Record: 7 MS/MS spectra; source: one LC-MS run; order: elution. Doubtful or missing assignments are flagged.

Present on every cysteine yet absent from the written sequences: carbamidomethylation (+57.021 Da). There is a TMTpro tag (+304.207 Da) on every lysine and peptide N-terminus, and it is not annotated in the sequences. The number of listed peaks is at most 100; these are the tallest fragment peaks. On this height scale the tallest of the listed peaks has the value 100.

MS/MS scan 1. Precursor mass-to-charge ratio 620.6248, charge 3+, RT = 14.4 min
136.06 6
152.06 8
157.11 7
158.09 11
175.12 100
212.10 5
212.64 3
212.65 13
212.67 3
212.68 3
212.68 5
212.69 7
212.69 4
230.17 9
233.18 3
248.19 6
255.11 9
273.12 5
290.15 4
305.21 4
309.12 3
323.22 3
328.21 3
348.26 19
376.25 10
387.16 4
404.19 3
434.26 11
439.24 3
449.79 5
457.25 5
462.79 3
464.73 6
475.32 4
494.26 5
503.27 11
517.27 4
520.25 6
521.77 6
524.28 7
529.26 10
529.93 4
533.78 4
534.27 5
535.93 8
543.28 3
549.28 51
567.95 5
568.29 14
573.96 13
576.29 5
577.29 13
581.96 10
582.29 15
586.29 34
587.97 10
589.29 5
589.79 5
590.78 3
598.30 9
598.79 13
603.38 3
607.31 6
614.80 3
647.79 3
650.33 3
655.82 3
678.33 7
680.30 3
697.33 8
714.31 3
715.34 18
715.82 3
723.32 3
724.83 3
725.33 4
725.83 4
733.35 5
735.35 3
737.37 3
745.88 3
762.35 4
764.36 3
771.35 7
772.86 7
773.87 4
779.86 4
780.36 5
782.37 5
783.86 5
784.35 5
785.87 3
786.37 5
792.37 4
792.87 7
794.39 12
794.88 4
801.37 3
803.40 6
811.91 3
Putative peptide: EDEGRRES(ph)INDR
Confidence: 99%
Labelled peaks: 157.11 (y1-18) | 158.09 (y1-17) | 175.12 (y1) | 273.12 (y2-17) | 290.15 (y2) | 305.21 (intact tag) | 387.16 (y3-17) | 404.19 (y3) | 434.26 (b1) | 517.27 (y4) | 524.28 (b6(2+)) | 549.28 (b2) | 586.29 (y5-98) | 587.97 (prec-98(3+)) | 607.31 (y10-98(2+)) | 650.33 (a3) | 678.33 (b3) | 715.34 (y6-98) | 735.35 (b4) | 785.87 (b10(2+)) | 786.37 (b10(2+) M+1) | 794.39 (b11-98(2+))

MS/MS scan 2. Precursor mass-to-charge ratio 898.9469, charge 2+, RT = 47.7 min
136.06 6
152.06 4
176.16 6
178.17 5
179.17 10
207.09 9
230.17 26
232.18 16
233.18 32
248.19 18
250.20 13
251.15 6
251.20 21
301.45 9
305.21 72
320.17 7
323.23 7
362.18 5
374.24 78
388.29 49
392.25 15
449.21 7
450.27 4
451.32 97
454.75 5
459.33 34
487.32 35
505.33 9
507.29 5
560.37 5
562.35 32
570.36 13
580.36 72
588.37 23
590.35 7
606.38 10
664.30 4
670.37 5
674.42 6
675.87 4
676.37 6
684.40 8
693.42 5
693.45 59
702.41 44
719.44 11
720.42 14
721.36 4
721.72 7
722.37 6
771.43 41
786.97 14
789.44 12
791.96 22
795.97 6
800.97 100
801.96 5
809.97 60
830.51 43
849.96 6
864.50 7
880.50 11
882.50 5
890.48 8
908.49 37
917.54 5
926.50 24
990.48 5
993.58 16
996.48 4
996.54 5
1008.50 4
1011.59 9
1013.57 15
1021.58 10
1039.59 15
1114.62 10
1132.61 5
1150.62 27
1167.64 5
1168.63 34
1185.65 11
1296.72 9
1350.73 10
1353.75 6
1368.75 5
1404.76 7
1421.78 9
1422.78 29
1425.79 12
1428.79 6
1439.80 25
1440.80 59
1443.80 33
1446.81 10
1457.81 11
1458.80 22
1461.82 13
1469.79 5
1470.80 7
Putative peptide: SLT(ph)NS(ph)HLEK
Confidence: 95%
Labelled peaks: 305.21 (intact tag) | 392.25 (b1) | 450.27 (y5-98(2+)) | 451.32 (y1) | 487.32 (b2-18) | 505.33 (b2) | 507.29 (y6-98(2+)) | 562.35 (y2-18) | 580.36 (y2) | 588.37 (b3-98) | 693.45 (y3) | 702.41 (b4-98) | 830.51 (y4) | 849.96 (prec-98(2+)) | 1013.57 (y6-98)

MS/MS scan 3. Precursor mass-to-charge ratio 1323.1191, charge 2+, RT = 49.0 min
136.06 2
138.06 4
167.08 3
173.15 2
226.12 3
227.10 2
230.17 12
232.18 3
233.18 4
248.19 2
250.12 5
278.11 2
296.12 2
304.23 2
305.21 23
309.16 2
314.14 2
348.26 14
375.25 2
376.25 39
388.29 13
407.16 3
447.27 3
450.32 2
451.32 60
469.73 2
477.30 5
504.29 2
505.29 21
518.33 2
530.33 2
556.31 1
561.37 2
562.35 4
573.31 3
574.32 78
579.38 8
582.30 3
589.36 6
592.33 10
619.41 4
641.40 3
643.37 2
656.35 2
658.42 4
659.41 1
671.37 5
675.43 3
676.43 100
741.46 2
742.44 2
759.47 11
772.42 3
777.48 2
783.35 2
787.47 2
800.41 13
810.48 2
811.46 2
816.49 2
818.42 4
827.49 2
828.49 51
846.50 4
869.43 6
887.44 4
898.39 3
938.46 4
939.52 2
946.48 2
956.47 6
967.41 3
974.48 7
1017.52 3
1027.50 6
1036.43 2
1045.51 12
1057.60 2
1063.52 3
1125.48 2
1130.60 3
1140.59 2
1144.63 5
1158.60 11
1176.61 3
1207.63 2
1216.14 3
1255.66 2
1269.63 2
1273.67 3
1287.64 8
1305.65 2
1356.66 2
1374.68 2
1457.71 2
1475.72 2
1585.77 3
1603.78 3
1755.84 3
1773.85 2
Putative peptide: AES(ph)PETSAVESTQS(ph)TPQK
Confidence: 50%
Lower-ranked matches: AES(ph)PETSAVESTQST(ph)PQK (confidence 20%); AESPETSAVES(ph)TQS(ph)TPQK (confidence 10%)
These differ only in where the modification sits.
Labelled peaks (first sequence): 226.12 (int(PQ)) | 227.10 (int(PE)) | 305.21 (intact tag) | 348.26 (a1) | 376.25 (b1) | 451.32 (y1) | 477.30 (a2) | 505.29 (b2) | 561.37 (y2-18) | 562.35 (y2-17) | 574.32 (b3-98) | 579.38 (y2) | 658.42 (y3-18) | 659.41 (y3-17) | 671.37 (b4-98) | 676.43 (y3) | 759.47 (y4-18) | 777.48 (y4) | 800.41 (b5-98) | 846.50 (y5-98) | 898.39 (b5) | 1158.60 (b9-98) | 1287.64 (b10-98) | 1374.68 (b11-98) | 1475.72 (b12-98) | 1603.78 (b13-98)

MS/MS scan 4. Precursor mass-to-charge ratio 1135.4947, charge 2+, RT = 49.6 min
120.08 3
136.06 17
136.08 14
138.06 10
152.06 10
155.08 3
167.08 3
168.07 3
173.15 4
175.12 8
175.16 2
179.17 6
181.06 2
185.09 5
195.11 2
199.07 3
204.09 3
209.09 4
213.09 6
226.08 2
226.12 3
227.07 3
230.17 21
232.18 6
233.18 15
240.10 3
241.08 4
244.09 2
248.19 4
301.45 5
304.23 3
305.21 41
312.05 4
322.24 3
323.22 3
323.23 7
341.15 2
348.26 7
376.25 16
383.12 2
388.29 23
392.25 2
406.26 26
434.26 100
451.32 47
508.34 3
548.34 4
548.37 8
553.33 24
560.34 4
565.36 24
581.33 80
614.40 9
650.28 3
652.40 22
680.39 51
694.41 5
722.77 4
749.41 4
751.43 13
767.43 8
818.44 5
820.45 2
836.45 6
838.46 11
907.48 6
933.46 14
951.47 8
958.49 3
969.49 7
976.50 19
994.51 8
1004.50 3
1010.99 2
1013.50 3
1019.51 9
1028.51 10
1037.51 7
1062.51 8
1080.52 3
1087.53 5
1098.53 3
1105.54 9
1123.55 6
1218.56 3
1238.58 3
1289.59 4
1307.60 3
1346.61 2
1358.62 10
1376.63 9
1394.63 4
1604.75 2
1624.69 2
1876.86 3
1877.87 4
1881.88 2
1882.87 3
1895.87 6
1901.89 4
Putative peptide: EFVSS(ph)DESS(ph)SGENK
Confidence: 75%
Lower-ranked matches: EFVSS(ph)DES(ph)SSGENK (confidence 15%)
These differ only in where the modification sits.
Labelled peaks (first sequence): 120.08 (immonium F) | 226.08 (int(EN-18)) | 244.09 (int(EN)) | 305.21 (intact tag) | 406.26 (a1) | 434.26 (b1) | 451.32 (y1) | 548.34 (y2-17) | 553.33 (a2) | 565.36 (y2) | 581.33 (b2) | 652.40 (a3) | 680.39 (b3) | 694.41 (y3) | 749.41 (b4-18) | 751.43 (y4) | 767.43 (b4) | 820.45 (y5-18) | 836.45 (b5-98) | 838.46 (y5) | 907.48 (y6-98) | 951.47 (b6-98) | 994.51 (y7-98) | 1080.52 (b7-98) | 1123.55 (y8-98) | 1238.58 (y9-98)

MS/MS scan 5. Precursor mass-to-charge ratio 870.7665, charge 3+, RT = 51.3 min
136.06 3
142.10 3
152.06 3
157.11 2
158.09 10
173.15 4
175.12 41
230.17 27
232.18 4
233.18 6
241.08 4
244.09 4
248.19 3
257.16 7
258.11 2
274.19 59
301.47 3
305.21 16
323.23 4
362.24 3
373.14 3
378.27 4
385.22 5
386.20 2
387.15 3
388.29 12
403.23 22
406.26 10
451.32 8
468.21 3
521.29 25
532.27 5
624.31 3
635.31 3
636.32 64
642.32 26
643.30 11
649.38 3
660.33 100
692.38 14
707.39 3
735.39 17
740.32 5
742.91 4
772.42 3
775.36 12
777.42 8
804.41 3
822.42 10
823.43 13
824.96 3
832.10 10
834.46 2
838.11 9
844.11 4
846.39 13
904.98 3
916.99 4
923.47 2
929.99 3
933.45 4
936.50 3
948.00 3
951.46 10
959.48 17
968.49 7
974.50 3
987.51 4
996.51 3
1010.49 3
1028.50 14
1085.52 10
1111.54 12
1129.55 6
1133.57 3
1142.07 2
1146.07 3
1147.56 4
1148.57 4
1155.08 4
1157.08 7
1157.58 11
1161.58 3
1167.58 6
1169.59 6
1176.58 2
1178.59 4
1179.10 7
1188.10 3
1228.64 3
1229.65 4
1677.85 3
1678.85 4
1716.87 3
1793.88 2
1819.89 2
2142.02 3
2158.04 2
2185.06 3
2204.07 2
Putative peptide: TDDVSEKTS(ph)LADQEEVR
Confidence: 99%
Labelled peaks: 157.11 (y1-18) | 158.09 (y1-17) | 175.12 (y1) | 244.09 (int(DQ)) | 257.16 (y2-17) | 258.11 (int(QE)) | 274.19 (y2) | 305.21 (intact tag) | 373.14 (int(DQE)) | 378.27 (a1) | 385.22 (y3-18) | 386.20 (y3-17) | 387.15 (int(QEE)) | 403.23 (y3) | 406.26 (b1) | 521.29 (b2) | 532.27 (y4) | 636.32 (b3) | 642.32 (y5-18) | 643.30 (y5-17) | 649.38 (int(SEK)) | 660.33 (y5) | 692.38 (b7(2+)) | 707.39 (a4) | 735.39 (b4) | 742.91 (b8(2+)) | 775.36 (y6) | 777.42 (b9-98(2+)) | 804.41 (b5-18) | 822.42 (b5) | 838.11 (prec-98(3+)) | 846.39 (y7) | 923.47 (a6) | 933.45 (b6-18) | 951.46 (b6) | 959.48 (y8) | 996.51 (y15-98(2+)) | 1028.50 (y9-98) | 1129.55 (y10-98)

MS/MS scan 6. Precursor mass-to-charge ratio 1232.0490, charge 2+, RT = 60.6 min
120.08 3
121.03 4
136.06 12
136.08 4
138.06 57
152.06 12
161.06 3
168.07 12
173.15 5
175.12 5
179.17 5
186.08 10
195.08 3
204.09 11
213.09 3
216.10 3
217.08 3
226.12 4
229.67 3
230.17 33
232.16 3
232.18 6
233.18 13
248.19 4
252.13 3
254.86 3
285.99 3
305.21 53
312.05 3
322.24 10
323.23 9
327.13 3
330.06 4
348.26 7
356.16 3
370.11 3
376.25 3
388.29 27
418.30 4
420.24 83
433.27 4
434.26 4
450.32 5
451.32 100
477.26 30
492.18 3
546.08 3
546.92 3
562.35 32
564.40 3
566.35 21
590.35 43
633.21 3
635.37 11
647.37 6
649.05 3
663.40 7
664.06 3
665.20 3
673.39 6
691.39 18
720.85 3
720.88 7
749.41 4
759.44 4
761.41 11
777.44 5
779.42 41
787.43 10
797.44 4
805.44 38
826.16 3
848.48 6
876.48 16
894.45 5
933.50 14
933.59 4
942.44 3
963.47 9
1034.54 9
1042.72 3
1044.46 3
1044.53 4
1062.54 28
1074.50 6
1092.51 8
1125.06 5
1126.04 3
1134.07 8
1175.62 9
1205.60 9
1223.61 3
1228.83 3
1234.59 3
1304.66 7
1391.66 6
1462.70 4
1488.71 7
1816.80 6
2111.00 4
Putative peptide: DGLTNAGELES(ph)DSGS(ph)DK
Confidence: 90%
Lower-ranked matches: DGLTNAGELES(ph)DS(ph)GSDK (confidence 10%)
These differ only in where the modification sits.
Labelled peaks (first sequence): 216.10 (int(TN)) | 305.21 (intact tag) | 420.24 (b1) | 451.32 (y1) | 477.26 (b2) | 562.35 (a3) | 566.35 (y2) | 590.35 (b3) | 635.37 (y3-98) | 663.40 (a4) | 673.39 (b4-18) | 691.39 (b4) | 777.44 (a5) | 779.42 (y5-98) | 787.43 (b5-18) | 805.44 (b5) | 848.48 (a6) | 876.48 (b6) | 894.45 (y6-98) | 933.50 (b7) | 1034.54 (a8) | 1044.53 (b8-18) | 1062.54 (b8) | 1175.62 (b9) | 1304.66 (b10) | 1488.71 (b12-98)

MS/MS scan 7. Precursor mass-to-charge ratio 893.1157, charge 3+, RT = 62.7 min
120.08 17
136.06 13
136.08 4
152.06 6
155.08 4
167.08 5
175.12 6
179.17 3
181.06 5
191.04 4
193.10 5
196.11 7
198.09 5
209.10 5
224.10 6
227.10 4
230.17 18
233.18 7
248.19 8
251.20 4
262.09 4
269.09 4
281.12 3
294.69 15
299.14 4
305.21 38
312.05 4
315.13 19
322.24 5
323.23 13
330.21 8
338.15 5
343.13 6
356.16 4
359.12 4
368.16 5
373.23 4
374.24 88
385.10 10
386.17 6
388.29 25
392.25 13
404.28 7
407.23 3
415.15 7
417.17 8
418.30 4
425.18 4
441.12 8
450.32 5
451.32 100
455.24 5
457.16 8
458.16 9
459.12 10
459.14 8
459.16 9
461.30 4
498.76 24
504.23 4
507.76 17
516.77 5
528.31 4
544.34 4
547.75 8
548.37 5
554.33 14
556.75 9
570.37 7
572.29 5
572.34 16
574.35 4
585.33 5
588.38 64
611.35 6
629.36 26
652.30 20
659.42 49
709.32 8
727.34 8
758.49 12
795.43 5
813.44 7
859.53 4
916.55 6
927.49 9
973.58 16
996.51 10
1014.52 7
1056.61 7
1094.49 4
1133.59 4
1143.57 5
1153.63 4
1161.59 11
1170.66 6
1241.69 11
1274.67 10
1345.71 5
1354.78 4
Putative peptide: S(ph)PTGPSNSFLANM(ox)GGTVAHK
Confidence: 95%
Labelled peaks: 120.08 (immonium F) | 262.09 (int(M(ox)GG)) | 281.12 (int(PSN-18)) | 294.69 (y2(2+)) | 299.14 (int(PSN)) | 305.21 (intact tag) | 330.21 (y3(2+)) | 356.16 (int(GPSN)) | 386.17 (int(PSNS)) | 451.32 (y1) | 570.37 (y2-18) | 572.34 (b3-98) | 588.38 (y2) | 629.36 (b4-98) | 652.30 (b3-18) | 659.42 (y3) | 709.32 (b4-18) | 727.34 (b4) | 758.49 (y4) | 813.44 (b6-98) | 859.53 (y5) | 916.55 (y6) | 973.58 (y7) | 1014.52 (b8-98) | 1056.61 (y8-64) | 1094.49 (b8-18) | 1161.59 (b9-98) | 1170.66 (y9-64) | 1241.69 (y10-64) | 1274.67 (b10-98) | 1345.71 (b11-98) | 1354.78 (y11-64)

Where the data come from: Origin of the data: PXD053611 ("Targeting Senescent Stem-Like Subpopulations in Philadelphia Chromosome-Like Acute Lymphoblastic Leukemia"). Organism of origin: Mus musculus. Experimental condition: run type: fraction series; material: leukemia cells from xenograft; health: CRLF2-rearranged Ph-like B-cell acute lymphoblastic leukemia; treatment: ruxolitinib in vivo; extract: TiO2 phosphopeptide enrichment; mixed channels: ruxolitinib 0, 3, 7, 28, 56 days in two xenograft models; fraction: 8. Cleavage enzyme: trypsin. Setup: Q Exactive HF, HCD.